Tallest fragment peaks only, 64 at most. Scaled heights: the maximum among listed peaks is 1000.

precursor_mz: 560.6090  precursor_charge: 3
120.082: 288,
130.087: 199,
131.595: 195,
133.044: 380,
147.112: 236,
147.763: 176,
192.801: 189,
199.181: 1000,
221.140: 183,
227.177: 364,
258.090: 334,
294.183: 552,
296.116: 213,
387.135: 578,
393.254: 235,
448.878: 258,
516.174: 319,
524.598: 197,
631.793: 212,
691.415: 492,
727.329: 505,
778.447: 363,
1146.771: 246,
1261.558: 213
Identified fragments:
147.112  y1
294.183  y2
393.254  y3
691.415  y6
778.447  y7
727.329  y12^2
227.177  b2
130.087  y1-NH3
199.181  a2
258.090  int(PC[+57.0215])
387.135  int(PC[+57.0215]E)
516.174  int(PC[+57.0215]EE)
120.082  immonium F
133.044  immonium C(cam)
Best match: LLPC[+57.0215]EEC[+57.0215]SGQLVFK - probable
Modified residues: carbamidomethylation on C4 and carbamidomethylation on C7
Elemental formula: C73H118N18O23S2
Matched intensity: 74%
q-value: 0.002
Protein's organism: Homo sapiens
Cleavage: one end was not made by the enzyme
Order taken from the database: P3-C7, G9-L11

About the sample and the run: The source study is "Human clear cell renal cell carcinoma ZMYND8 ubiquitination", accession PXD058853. The sample was prepared from Homo sapiens. Experimental condition: strain: HEK293T; material: cell lysate immunoprecipitate; genotype: overexpression of tagged ZMYND8, ubiquitin and SPOP. Digestion: trypsin. Instrument | LTQ Orbitrap Elite. Multiply charged fragments may be listed at their singly charged m/z, since the data were charge-deconvoluted.